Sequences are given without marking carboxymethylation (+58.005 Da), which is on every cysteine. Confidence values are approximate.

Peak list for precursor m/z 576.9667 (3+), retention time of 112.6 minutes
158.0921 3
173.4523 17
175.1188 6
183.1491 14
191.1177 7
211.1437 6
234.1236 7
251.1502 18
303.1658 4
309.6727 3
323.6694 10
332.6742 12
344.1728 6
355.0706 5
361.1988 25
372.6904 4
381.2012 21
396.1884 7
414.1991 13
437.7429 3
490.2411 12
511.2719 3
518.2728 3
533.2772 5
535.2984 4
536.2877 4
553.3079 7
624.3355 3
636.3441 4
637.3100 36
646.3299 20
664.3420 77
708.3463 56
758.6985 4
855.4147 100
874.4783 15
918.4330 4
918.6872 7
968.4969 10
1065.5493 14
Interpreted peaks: 158.0921 is y1-NH3, 175.1188 is y1, 183.1491 is internal-PL-CO, 211.1437 is internal-PL, 251.1502 is b2, 323.6694 is b6-H2O++, 332.6742 is b6++, 344.1728 is y2-NH3, 361.1988 is y2, 372.6904 is b7-NH3++, 381.2012 is b7++, 414.1991 is internal-PTSQ, 437.7429 is b8++, 490.2411 is y3, 511.2719 is b9++, 518.2728 is b5-H2O, 533.2772 is y8++, 536.2877 is b5, 624.3355 is internal-PTSQPL, 636.3441 is a6, 637.3100 is y4, 646.3299 is b6-H2O, 664.3420 is b6, 708.3463 is y5, 855.4147 is y6, 874.4783 is b8, 968.4969 is y7, 1065.5493 is y8
Likeliest peptide: LHPTSQPLFAFEWR
Match confidence: near certain, 99%
Elemental formula: C83H117N21O20; Precursor error: -0.1 ppm; Intensity explained: 87%; Bonds covered: 10 of 13; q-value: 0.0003

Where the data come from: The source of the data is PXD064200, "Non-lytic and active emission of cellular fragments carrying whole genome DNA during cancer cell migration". The sample comes from Mus musculus. EV proteins from 200 ml conditioned medium; 20 µg in-gel stacking, DTT reduction, alkylation, trypsin; C18 nanoLC 3 h gradient; Orbitrap Fusion DDA, MS1 120k, HCD 15k, top speed. Cleaved with trypsin. Note that the instrument was Orbitrap Fusion.